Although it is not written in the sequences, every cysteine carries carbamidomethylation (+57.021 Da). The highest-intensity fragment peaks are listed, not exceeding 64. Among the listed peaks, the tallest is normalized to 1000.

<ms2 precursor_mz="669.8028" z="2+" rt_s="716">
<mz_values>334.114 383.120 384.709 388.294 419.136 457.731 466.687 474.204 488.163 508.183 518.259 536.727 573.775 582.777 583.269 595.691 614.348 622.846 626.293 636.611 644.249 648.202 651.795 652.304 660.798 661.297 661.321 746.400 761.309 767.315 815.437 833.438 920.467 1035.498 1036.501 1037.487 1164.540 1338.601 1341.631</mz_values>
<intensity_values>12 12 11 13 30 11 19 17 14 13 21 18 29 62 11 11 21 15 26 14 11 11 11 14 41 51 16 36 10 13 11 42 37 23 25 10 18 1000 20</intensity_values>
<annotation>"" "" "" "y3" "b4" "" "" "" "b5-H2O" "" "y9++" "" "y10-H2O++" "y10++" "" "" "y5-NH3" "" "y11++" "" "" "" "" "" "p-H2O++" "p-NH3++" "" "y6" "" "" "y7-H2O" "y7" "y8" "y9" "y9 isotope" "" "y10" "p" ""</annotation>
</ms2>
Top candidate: SSQ[+0.9840]DSSDQDLKK (99%)
Mods: deamidation on Q3
Elemental formula: C52H87N15O26
Mass error: -2.7 ppm
Backbone bonds with an ion: 7 of 11
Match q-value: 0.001
Taxon: Caulobacter vibrioides
Precursor neutral mass: 1337.591 Da
Order not shown by the fragments: D7-D9, L10-K12

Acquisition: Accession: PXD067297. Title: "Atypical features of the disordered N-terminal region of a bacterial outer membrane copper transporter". Organism: Caulobacter vibrioides NA1000. Conditions of this sample: strain: NA1000; medium: PYE. Proteins were proteolysed with trypsin. Recorded on timsTOF Pro.